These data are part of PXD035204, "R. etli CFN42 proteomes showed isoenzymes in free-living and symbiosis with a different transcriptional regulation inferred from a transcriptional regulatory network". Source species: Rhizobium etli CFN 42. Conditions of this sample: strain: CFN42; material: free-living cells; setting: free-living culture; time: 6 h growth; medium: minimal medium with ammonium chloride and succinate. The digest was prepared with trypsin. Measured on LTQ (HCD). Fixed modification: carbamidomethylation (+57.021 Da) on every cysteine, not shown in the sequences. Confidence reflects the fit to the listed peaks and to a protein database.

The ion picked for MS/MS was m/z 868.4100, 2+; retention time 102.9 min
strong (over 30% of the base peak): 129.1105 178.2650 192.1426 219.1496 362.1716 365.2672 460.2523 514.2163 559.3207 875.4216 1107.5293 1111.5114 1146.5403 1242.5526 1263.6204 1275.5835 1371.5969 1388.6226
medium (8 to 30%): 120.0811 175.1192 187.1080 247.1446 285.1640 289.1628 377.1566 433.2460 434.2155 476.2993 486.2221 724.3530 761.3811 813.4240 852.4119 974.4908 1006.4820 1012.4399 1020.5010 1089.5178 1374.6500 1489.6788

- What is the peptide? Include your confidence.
  FVDVEGDVNSDVPSTR
P(correct): 99%

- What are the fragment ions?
  y1 +R 175.1192 | y4 +PST 460.2523 | y5 +V 559.3207 | y7 +SD 761.3811 | y8 +N 875.4216 | y9 +V 974.4908 | y10 +D 1089.5178 | y11 +G 1146.5403 | y12 +E 1275.5835 | y13 +V 1374.6500 | y14 +D 1489.6788 | b2 +FV 247.1446 | b3 +D 362.1716 | a2 219.1496 | imm. F 120.0811